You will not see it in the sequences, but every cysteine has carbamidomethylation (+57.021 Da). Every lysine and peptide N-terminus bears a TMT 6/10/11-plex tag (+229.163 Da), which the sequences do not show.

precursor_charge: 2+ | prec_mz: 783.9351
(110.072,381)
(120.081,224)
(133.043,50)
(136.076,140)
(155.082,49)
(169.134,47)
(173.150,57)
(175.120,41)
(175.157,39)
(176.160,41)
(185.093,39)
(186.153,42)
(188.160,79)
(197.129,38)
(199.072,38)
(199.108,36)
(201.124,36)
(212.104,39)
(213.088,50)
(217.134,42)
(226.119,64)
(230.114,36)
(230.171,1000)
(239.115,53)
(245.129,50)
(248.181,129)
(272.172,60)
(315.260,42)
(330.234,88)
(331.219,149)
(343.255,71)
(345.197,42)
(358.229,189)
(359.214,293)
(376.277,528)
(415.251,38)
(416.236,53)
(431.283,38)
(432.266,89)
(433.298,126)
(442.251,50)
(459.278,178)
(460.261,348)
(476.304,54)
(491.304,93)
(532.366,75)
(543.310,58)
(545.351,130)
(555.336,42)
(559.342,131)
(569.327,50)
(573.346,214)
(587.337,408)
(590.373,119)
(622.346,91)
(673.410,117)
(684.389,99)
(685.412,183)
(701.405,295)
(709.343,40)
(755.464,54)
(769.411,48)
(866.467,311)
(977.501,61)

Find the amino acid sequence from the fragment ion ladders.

For precursor m/z 783.9351 and charge 2+: neutral mass 1565.856 Da.

Here is the y series, read from the C-terminus and starting from water plus a proton (19.018):
y1 376.277: +357.259 = K(+229.16)
y2 491.304: +115.027 = tentatively D
y3 622.346: +131.042 = M
y4 769.411: +147.065 = F
y5 866.467: +97.056 = P
Interval from the last y ion to the full peptide (MH+): 700.40 = residues left unassigned

b ladder (N-terminus first), start = proton (1.007):
b1 359.214: +358.207 = E with the terminal +229.16
b2 460.261: +101.047 = T
b3 573.346: +113.085 = L/I
b4 701.405: +128.059 = Q

These singly charged ions give only part of the sequence: ETLQPFM[115.027]K. Mass does not tell L from I, so L stands for either.

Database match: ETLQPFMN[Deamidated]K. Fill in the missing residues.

The gap of 115.027 is N[Deamidated], calculated 115.027.
The whole peptide comes to 1565.853 Da, against 1565.856 measured.

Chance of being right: 0.99
Annotated peaks: 376.28 = y1+; 491.30 = y2+; 622.35 = y3+; 769.41 = y4+; 866.47 = y5+; 359.21 = b1+; 460.26 = b2+; 573.35 = b3+; 701.41 = b4+; 977.50 = y6-NH3+; 442.25 = b2-H2O+; 555.34 = b3-H2O+; 331.22 = a1+; 432.27 = a2+; 545.35 = a3+; 673.41 = a4+; 120.08 = imm F; 230.17 = tag ion